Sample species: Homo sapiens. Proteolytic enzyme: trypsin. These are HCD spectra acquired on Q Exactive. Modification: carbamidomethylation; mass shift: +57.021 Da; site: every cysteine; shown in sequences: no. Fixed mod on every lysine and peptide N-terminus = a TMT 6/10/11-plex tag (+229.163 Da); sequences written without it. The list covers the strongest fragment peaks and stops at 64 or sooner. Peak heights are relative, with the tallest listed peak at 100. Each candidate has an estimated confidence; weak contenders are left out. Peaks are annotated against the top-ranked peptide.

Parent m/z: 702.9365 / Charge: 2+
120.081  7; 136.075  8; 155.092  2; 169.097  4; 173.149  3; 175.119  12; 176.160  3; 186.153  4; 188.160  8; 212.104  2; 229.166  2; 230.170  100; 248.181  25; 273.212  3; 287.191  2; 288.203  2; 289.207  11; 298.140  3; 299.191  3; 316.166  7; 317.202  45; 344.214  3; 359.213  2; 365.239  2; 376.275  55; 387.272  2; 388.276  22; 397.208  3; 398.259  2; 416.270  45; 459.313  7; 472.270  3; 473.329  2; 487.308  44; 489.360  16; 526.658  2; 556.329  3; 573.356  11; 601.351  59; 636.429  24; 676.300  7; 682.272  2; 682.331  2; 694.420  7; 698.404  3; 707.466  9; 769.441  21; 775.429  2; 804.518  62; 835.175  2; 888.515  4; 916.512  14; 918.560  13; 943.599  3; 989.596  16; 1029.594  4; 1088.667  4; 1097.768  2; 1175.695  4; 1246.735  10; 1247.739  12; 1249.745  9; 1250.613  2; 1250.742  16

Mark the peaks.
  120.08 immonium F
  169.10 internal PA
  212.10 internal NP
  230.17 whole tag
  289.21 a1
  316.17 internal PAF
  317.20 b1
  376.28 y1
  388.28 a2
  398.26 b2-H2O
  416.27 b2
  459.31 a3
  487.31 b3
  489.36 y2
  573.36 a4
  601.35 b4
  636.43 y3
  694.42 precursor-NH3^2
  698.40 b5
  707.47 y4
  769.44 b6
  804.52 y5
  888.52 a7
  916.51 b7
  918.56 y6
  989.60 y7
  1029.59 b8
  1088.67 y8

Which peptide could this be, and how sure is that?
SVANPAFLK, 0.99

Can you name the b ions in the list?
b1, b2, b3, b4, b5, b6, b7 and b8.